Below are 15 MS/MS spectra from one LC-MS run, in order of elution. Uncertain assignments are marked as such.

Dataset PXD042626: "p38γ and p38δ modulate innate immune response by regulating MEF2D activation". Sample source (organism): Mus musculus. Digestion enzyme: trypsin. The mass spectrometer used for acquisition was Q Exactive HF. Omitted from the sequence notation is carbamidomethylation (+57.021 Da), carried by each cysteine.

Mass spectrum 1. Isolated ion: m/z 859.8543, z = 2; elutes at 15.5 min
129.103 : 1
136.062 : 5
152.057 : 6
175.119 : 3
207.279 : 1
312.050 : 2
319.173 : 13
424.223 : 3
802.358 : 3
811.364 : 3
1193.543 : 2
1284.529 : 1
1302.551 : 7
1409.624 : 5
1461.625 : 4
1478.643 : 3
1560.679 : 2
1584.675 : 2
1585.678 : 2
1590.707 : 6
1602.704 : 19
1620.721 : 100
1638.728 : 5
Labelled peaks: 175.119 (y1+) | 319.173 (y3+) | 1193.543 (y11+) | 1302.551 (b13-H3PO4+) | 1409.624 (y13+) | 1478.643 (y14-H3PO4+)
Proposed peptide: AAS[Phospho]SESSGDREKDSGR (0.80); else AASS[Phospho]ESSGDREKDSGR (0.05)

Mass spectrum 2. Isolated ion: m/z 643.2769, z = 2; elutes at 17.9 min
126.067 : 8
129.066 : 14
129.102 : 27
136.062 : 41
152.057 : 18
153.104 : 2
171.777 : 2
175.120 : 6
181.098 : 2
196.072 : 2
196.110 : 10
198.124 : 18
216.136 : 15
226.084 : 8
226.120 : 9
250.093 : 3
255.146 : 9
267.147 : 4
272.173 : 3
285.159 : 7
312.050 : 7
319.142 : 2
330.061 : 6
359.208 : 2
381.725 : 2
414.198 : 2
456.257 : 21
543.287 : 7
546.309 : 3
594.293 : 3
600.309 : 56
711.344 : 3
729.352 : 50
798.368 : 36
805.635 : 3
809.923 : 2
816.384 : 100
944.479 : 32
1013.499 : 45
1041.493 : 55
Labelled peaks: 175.120 (y1+) | 198.124 (int(SK-H2O)) | 216.136 (int(SK)) | 255.146 (y2-NH3+) | 272.173 (y2+) | 359.208 (y3+) | 456.257 (y4+) | 543.287 (y5+) | 594.293 (parent-H3PO4++) | 600.309 (y6+) | 711.344 (y7-H2O+) | 729.352 (y7+) | 798.368 (y8-H2O+) | 816.384 (y8+) | 944.479 (y9+) | 1013.499 (y10-H2O+)
Proposed peptide: S[Phospho]SSKSEGSPSPR (0.40); else SSS[Phospho]KSEGSPSPR (0.40); else SS[Phospho]SKSEGSPSPR (0.20)

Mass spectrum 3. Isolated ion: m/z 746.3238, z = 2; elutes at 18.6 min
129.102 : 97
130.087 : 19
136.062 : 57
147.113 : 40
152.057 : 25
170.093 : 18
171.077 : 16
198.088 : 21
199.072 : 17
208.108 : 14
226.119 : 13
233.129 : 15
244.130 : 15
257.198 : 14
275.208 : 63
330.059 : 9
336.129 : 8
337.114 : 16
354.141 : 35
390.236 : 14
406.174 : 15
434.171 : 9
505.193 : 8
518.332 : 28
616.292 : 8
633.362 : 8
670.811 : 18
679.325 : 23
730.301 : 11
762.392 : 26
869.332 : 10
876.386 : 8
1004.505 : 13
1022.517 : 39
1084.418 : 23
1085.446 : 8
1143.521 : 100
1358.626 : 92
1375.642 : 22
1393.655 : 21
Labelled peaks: 129.102 (y1-H2O+) | 130.087 (y1-NH3+) | 147.113 (y1+) | 198.088 (b2-H2O+) | 199.072 (b2-NH3+) | 257.198 (y2-H2O+) | 275.208 (y2+) | 390.236 (y3+) | 505.193 (int(PYED)) | 518.332 (y4+) | 633.362 (y5+) | 1004.505 (y8-H2O+) | 1022.517 (y8+)
Proposed peptide: QSSS[Phospho]PYEDKDKK (0.85); else QSS[Phospho]SPYEDKDKK (0.10)
Precursor mass error: +2.7 ppm
Matched intensity: 38%
Backbone bonds with an ion: 6 of 11

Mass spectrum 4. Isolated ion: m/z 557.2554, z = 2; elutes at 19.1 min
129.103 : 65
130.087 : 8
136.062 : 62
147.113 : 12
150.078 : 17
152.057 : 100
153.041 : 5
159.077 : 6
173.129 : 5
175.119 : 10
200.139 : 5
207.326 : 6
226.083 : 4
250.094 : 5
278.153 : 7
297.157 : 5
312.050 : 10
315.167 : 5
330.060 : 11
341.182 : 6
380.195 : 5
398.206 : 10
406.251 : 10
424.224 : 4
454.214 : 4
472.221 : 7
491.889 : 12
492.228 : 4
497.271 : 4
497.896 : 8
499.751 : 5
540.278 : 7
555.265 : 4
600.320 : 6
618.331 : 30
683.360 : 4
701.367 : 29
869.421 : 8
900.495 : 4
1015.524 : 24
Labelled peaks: 129.103 (y1-H2O+) | 130.087 (y1-NH3+) | 147.113 (y1+) | 159.077 (a2+) | 278.153 (y2+) | 297.157 (b3-H2O+) | 315.167 (b3+) | 341.182 (int(PDK)) | 398.206 (b4-H3PO4+) | 406.251 (y3+) | 472.221 (int(PDKM)) | 600.320 (y5-H2O+) | 618.331 (y5+) | 701.367 (y6-H3PO4+) | 869.421 (b8-H3PO4+) | 900.495 (y8-H3PO4+)
Proposed peptide: DAKT[Phospho]PDKMK (0.99)
Precursor mass error: +2.3 ppm
Matched intensity: 40%
Backbone bonds with an ion: 5 of 8

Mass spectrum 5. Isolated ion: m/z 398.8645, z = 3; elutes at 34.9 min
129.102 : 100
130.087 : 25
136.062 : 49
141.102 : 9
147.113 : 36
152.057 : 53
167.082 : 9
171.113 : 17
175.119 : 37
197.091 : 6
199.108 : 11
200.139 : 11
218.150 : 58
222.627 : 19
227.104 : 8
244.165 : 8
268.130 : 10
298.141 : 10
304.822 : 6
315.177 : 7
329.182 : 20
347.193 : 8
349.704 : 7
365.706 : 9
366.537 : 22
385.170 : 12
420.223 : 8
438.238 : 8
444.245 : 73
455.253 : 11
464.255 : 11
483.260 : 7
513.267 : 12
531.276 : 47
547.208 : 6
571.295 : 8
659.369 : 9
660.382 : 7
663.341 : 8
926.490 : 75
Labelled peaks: 129.102 (y1-H2O+) | 130.087 (y1-NH3+) | 147.113 (y1+) | 171.113 (a2+) | 199.108 (b2+) | 200.139 (y2-H2O+) | 218.150 (y2+) | 222.627 (y4++) | 227.104 (int(PE)) | 268.130 (b3-H3PO4+) | 298.141 (int(PEA)) | 329.182 (y3-H2O+) | 347.193 (y3+) | 365.706 (y7++) | 385.170 (int(SPEA)) | 438.238 (b5-H3PO4+) | 444.245 (y4+) | 513.267 (y5-H2O+) | 531.276 (y5+) | 659.369 (y6+)
Proposed peptide: TPS[Phospho]VAKSPEAK (0.65); else T[Phospho]PSVAKSPEAK (0.30)

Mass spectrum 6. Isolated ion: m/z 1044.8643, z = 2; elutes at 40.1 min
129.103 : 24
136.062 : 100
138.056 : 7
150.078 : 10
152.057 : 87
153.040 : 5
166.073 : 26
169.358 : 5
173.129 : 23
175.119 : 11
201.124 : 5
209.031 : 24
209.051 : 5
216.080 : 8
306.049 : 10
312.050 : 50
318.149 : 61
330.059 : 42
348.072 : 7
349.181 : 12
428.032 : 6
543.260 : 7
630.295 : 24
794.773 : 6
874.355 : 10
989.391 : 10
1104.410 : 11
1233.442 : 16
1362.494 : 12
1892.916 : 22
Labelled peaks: 173.129 (a2+) | 175.119 (y1+) | 201.124 (b2+) | 349.181 (y3+) | 543.260 (y5+) | 630.295 (y6+) | 874.355 (y8+) | 989.391 (y9+) | 1104.410 (y10+) | 1233.442 (y11+) | 1362.494 (y12+)
Proposed peptide: SLDDS[Phospho]EEEDDEDSGHSSR (0.55); else S[Phospho]LDDSEEEDDEDSGHSSR (0.40)

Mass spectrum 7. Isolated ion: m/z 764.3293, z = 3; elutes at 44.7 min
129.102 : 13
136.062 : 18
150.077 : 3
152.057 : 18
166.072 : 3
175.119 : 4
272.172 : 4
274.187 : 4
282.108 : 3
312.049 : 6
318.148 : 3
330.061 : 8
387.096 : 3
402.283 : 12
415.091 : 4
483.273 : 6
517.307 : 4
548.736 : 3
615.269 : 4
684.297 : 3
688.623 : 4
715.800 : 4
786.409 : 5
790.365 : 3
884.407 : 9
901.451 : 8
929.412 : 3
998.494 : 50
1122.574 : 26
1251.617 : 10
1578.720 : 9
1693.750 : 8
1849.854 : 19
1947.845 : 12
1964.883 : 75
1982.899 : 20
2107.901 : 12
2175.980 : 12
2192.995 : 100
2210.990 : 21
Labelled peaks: 175.119 (y1+) | 272.172 (y2+) | 615.269 (b5+) | 684.297 (b6-H3PO4+) | 1122.574 (y11+) | 1251.617 (y12+) | 1578.720 (y15-H3PO4+) | 1693.750 (y16-H3PO4+) | 1849.854 (y17-H3PO4+) | 1947.845 (y17+) | 1964.883 (y18-H3PO4+)
Proposed peptide: IDDRDS[Phospho]EEEGPSNQRGPGPR (0.98)
Precursor mass error: +2.1 ppm
Matched intensity: 32%
Backbone bonds with an ion: 6 of 19

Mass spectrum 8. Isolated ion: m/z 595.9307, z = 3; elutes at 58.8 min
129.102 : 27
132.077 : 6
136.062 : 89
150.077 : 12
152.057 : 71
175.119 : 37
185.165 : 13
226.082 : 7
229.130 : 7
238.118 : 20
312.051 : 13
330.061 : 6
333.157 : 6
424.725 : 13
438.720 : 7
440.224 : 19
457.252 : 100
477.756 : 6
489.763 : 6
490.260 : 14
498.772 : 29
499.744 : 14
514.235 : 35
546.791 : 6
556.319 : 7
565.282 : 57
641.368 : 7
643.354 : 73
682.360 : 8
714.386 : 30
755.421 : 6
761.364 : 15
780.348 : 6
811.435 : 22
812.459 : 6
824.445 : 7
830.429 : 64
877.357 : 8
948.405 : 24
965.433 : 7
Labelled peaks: 175.119 (y1+) | 229.130 (y4++) | 440.224 (y4-NH3+) | 457.252 (y4+) | 514.235 (b5-H3PO4+) | 556.319 (y5+) | 643.354 (y6+) | 714.386 (y7+) | 877.357 (b8-H3PO4+)
Proposed peptide: RNSSS[Phospho]PVS[Phospho]PASVPGQR (0.60); else RNSS[Phospho]SPVS[Phospho]PASVPGQR (0.15); else RNS[Phospho]SSPVS[Phospho]PASVPGQR (0.10)

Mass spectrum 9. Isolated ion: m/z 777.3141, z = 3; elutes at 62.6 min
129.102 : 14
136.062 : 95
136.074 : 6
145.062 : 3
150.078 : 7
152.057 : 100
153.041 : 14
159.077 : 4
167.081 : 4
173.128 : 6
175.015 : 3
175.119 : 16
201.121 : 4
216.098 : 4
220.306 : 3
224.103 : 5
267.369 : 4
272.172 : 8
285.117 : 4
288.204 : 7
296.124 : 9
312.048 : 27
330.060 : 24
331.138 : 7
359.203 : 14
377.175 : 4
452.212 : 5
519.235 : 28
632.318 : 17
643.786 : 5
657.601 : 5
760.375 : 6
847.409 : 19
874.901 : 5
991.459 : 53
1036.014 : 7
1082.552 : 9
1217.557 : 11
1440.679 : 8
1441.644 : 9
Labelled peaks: 159.077 (b2+) | 175.119 (y1+) | 216.098 (b3+) | 272.172 (y2+) | 285.117 (b4-H2O+) | 359.203 (y3+) | 519.235 (y4+) | 632.318 (y5+) | 760.375 (y6+) | 847.409 (y7+) | 991.459 (y9+) | 1217.557 (y11+)
Proposed peptide: ASGSGSCNAPGS[Phospho]PEGSSQLCSPR (0.85); else ASGS[Phospho]GSCNAPGSPEGSSQLCSPR (0.10); else ASGSGS[Phospho]CNAPGSPEGSSQLCSPR (0.05)
Precursor mass error: +4.5 ppm
Matched intensity: 31%
Backbone bonds with an ion: 11 of 22

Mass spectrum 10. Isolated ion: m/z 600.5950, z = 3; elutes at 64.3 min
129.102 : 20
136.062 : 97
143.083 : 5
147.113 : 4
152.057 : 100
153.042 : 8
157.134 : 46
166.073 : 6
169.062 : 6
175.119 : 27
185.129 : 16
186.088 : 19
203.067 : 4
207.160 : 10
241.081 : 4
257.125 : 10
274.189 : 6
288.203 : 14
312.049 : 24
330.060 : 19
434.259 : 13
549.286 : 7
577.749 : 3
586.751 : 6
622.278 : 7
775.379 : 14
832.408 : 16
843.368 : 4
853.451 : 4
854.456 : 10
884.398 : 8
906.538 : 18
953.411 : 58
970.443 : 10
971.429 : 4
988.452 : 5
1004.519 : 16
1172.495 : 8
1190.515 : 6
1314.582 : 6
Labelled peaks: 157.134 (a2+) | 175.119 (y1+) | 185.129 (b2+) | 257.125 (int(GQA)) | 434.259 (y3+) | 549.286 (y4+) | 775.379 (y6+) | 832.408 (y7+) | 988.452 (y9-H3PO4+) | 1190.515 (y11-H3PO4+)
Proposed peptide: ALGQAASDSS[Phospho]GPEDMKR (0.50); else ALGQAASDS[Phospho]SGPEDMKR (0.40); else ALGQAAS[Phospho]DSSGPEDMKR (0.10)

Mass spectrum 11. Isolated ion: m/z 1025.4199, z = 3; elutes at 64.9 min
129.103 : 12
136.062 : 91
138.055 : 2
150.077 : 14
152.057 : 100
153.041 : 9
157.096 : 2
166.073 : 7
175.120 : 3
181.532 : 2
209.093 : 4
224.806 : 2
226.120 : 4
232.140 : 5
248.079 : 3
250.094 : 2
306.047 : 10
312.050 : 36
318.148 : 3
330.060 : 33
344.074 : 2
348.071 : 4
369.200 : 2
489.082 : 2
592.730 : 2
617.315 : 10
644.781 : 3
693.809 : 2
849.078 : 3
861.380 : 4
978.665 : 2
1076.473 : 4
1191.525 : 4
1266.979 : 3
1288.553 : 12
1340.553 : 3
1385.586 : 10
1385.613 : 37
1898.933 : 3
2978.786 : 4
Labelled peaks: 175.120 (y1+) | 226.120 (b2-NH3+) | 232.140 (y2+) | 369.200 (y3+) | 617.315 (y5+) | 644.781 (y11++) | 861.380 (y7+) | 1076.473 (y9+) | 1288.553 (y11+) | 1385.613 (y12+)
Proposed peptide: NKGTSDSSSGNVSEGDS[Phospho]PPDSQEDTFHGR (0.40); else NKGTS[Phospho]DSSSGNVSEGDSPPDSQEDTFHGR (0.10); else NKGTSDSSSGNVS[Phospho]EGDSPPDSQEDTFHGR (0.10); else NKGTSDS[Phospho]SSGNVSEGDSPPDSQEDTFHGR (0.10)

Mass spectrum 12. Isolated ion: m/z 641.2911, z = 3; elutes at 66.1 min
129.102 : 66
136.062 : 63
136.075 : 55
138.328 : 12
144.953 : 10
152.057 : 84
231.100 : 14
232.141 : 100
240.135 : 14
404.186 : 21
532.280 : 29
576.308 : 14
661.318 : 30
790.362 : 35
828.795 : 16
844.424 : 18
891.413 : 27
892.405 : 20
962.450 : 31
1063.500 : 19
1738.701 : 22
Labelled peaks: 136.075 (immonium Y) | 232.141 (y2+) | 404.186 (y4+) | 532.280 (y5+) | 661.318 (y6+) | 790.362 (y7+) | 891.413 (y8+) | 962.450 (y9+) | 1063.500 (y10+)
Proposed peptide: KGS[Phospho]ITEYTATEEKGDGR (0.60); else KGSIT[Phospho]EYTATEEKGDGR (0.30); else KGSITEY[Phospho]TATEEKGDGR (0.05)

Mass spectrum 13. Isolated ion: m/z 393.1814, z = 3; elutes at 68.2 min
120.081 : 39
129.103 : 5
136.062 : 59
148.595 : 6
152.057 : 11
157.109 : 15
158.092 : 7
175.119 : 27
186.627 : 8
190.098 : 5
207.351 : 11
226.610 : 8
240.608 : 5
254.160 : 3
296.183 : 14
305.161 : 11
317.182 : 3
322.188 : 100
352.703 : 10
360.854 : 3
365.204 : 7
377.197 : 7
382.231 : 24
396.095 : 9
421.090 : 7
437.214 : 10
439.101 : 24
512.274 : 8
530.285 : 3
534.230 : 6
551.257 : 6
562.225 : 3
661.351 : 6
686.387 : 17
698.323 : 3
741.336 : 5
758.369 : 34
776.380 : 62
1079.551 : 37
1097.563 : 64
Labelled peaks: 120.081 (immonium F) | 148.595 (b2-NH3++) | 157.109 (b2++) | 158.092 (y1-NH3+) | 175.119 (y1+) | 240.608 (b3++) | 296.183 (b2-NH3+) | 305.161 (y2-NH3+) | 322.188 (y2+) | 382.231 (b3-H3PO4+) | 437.214 (y3+) | 534.230 (y4-NH3+) | 551.257 (y4+) | 698.323 (y5+) | 758.369 (b6-H3PO4+)
Proposed peptide: RRS[Phospho]FNDFR (0.99)
Precursor mass error: +2.9 ppm
Matched intensity: 44%
Backbone bonds with an ion: 6 of 7

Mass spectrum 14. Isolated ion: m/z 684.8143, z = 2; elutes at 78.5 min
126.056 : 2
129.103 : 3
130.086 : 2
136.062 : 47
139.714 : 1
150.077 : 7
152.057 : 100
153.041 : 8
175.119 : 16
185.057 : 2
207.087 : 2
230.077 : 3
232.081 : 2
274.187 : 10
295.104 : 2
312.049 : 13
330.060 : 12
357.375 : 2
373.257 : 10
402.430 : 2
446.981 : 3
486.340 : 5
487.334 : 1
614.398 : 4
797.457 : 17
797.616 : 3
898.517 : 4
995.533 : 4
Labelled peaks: 175.119 (y1+) | 274.187 (y2+) | 373.257 (y3+) | 486.340 (y4+) | 614.398 (y5+) | 797.457 (y7-H3PO4+) | 898.517 (y8-H3PO4+)
Proposed peptide: [Acetyl]-TDNTNS[Phospho]QLVVR (0.95)
Precursor mass error: +4.3 ppm
Matched intensity: 23%
Backbone bonds with an ion: 5 of 10

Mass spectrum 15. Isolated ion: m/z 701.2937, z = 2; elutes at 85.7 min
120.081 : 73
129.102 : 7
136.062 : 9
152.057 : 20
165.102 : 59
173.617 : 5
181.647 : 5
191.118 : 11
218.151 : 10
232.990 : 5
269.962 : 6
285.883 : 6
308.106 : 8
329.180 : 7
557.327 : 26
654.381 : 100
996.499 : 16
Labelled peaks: 120.081 (immonium F) | 129.102 (y1-H2O+) | 218.151 (y2+) | 308.106 (b2+) | 329.180 (y3-H2O+) | 557.327 (y5+) | 654.381 (y6+) | 996.499 (y10-H3PO4+)
Proposed peptide: FCTGDS[Phospho]PPLEAK (0.60); else FCT[Phospho]GDSPPLEAK (0.30)